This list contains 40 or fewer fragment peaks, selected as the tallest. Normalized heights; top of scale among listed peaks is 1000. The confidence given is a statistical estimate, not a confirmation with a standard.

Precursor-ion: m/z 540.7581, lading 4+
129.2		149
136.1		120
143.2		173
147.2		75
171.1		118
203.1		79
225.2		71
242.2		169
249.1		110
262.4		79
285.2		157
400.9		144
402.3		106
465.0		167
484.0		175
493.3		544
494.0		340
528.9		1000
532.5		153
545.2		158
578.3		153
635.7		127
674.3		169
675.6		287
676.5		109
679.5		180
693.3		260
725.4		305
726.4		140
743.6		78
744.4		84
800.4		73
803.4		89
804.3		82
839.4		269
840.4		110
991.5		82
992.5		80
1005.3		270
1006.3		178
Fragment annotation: y11^2 = 528.9 | y10^2 = 493.3 | y6-18 = 725.4 | b8 = 1005.3 | y14^2 = 679.5 | b8 M+1 = 1006.3 | b2^2 = 143.2 | b5 = 674.3 | y9^2 = 465.0 | b4 = 545.2 | b2 or y2-18 = 285.2 | y12^2 = 578.3 | y7^2 = 400.9 | y6-18 M+1 = 726.4 | y13^2 = 635.7 | imm. Y = 136.1 | b6^2 = 402.3 | b6 = 803.4 | y6 = 743.6 | y1 = 147.2 | y7 = 800.4
Interpretation: HFPYEESDVAGGAGPQSQRK 0.99
Modified residues: none
Chemical formula: C93H138N28O32
Calculated mass: 2159.0032 Da
Intensity explained: 61%
Bond coverage: 12 of 19
Species: Mus musculus
Order not shown by the fragments: H1-F2, P3-Y4, G12-A13, P15-R19

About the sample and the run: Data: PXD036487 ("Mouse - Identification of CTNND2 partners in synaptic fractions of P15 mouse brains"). The sample was obtained from Mus musculus. Sample conditions: strain: Swiss; material: brain synaptic membrane fraction; time: postnatal day 15. Proteins were proteolysed with trypsin. Acquisition: HCD on Orbitrap Fusion. Fragment m/z values are accurate only to about 0.5.